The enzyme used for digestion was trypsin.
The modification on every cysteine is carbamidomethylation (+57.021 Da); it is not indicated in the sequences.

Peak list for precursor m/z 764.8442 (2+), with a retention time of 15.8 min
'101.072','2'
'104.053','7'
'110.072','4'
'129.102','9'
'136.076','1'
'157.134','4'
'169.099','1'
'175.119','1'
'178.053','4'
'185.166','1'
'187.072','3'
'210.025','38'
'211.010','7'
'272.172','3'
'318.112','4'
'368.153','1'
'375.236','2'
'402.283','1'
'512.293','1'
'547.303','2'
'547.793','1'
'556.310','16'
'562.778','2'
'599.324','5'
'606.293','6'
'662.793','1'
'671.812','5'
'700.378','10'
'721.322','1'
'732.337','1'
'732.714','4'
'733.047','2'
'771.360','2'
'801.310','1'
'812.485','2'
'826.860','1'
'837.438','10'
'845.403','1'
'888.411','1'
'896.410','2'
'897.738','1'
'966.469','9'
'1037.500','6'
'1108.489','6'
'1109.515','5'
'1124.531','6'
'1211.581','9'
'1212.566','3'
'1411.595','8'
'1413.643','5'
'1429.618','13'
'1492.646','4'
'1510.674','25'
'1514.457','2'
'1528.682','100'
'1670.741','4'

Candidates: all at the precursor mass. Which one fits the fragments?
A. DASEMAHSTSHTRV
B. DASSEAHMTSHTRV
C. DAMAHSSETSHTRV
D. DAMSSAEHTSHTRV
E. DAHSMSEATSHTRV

It is D, DAMSSAEHTSHTRV.

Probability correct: 0.99
Annotation:
| m/z | ion |
|---|---|
| 104.053 | imm. M |
| 110.072 | imm. H |
| 187.072 | b(2) |
| 318.112 | b(3) |
| 375.236 | y(3) |
| 512.293 | y(4) |
| 562.778 | y(10)(2+) |
| 599.324 | y(5) |
| 606.293 | y(11)(2+) |
| 671.812 | y(12)(2+) |
| 700.378 | y(6) |
| 837.438 | y(7) |
| 966.469 | y(8) |
| 1037.500 | y(9) |
| 1124.531 | y(10) |
| 1211.581 | y(11) |
| 1411.595 | b(13) |
| 1413.643 | y(13) |
| 1528.682 | precursor |